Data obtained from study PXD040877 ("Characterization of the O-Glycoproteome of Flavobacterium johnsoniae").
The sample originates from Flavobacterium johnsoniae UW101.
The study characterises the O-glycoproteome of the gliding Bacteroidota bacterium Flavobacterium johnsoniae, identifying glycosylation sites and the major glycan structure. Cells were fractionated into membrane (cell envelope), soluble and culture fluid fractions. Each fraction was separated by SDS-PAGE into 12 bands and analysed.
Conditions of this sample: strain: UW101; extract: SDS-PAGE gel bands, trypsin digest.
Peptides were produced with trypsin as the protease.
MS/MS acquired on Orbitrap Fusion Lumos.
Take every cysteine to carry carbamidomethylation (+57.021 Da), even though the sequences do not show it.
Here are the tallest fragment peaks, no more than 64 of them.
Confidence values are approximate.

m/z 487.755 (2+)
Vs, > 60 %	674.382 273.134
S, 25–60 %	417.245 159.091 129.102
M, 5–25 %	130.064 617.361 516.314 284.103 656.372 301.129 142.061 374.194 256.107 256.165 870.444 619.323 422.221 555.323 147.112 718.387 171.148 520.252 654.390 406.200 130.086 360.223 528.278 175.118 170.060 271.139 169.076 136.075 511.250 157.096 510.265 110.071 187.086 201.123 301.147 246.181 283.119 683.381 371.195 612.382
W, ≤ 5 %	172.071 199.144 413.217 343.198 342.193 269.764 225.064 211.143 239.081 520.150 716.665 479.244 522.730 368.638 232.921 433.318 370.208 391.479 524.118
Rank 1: NWGTVGNVK
Assignment confidence: 99%
Modified residues: none
Theoretical neutral mass: 973.4981 Da
Source protein: Aminopeptidase N-like protein peptidase family M1 (Fjoh_4868, A5FA98)
Residues: 135-143
Organism: Flavobacterium johnsoniae
Neutral mass: 973.495 Da
Peak labels:
ion	m/z
y1-H2O	129.102
y1-NH3	130.086
y1	147.112
imm. W	159.091
int GN	172.071
int TV	201.123
y2	246.181
int VGN	271.139
a2	273.134
b2-H2O	283.119
b2-NH3	284.103
b2	301.129
y3-NH3	343.198
y3	360.223
int VGNV	370.208
y4	417.245
y8-NH3++	422.221
precursor-NH3++	479.244
y5	516.314
y6	617.361
y7-H2O	656.372
y7	674.382
Looks chimeric with: GVVVVTM[Oxidation]PR/2 at m/z 487.28, with b2 157.096, y1 175.118, b3 256.165, y4 520.252, y5 619.323, y6 718.387